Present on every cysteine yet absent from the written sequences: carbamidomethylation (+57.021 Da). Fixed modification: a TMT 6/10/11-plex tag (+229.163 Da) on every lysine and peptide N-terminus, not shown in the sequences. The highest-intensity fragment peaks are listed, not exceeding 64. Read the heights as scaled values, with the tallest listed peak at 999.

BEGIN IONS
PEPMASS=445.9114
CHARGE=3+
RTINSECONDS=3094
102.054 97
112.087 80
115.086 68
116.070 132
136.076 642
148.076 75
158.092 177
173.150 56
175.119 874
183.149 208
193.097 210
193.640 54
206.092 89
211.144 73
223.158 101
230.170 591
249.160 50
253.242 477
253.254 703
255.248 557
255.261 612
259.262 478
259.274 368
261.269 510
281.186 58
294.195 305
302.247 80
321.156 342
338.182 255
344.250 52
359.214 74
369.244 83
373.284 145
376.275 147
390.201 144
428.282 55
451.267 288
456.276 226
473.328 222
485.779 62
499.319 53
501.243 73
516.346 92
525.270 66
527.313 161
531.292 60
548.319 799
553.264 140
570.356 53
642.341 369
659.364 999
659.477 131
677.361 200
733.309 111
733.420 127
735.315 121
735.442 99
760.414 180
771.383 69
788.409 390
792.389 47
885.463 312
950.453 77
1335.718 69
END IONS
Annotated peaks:
175.119	y1
338.182	y2
451.267	y3
548.319	y4
677.361	y5
792.389	y6
950.453	y8
193.640	b1++
659.364	b4
788.409	b5
885.463	b6
158.092	y1-NH3
321.156	y2-NH3
531.292	y4-NH3
456.276	b2-NH3
527.313	b3-NH3
642.341	b4-NH3
771.383	b5-NH3
516.346	a3
760.414	a5
1335.718	precursor
183.149	PI-CO internal
211.144	PI internal
102.054	imm. E
112.087	imm. R-NH3
136.076	imm. Y
230.170	whole tag
Match: RSADEPIYR - very strong, 99%
PTMs: only the fixed ones; Formula: C55[13C]4H95N16[15N]O18; Share of listed intensity explained: 53%; Backbone bonds with an ion: 7 of 8; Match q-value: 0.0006; Neutral mass: 1334.712 Da; Residues the ladder does not order: S2-A3

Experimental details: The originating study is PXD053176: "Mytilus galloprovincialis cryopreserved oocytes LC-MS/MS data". Sample origin: Mytilus galloprovincialis. Recorded for this sample: material: oocytes; multiplexed conditions: seawater control, DMSO 1.5 M, ethylene glycol 1.5 M, each cryoprotectant with flash freezing or monitored slow freezing; fraction: 2. For digestion, trypsin was used. Instrument used: LTQ Orbitrap Elite.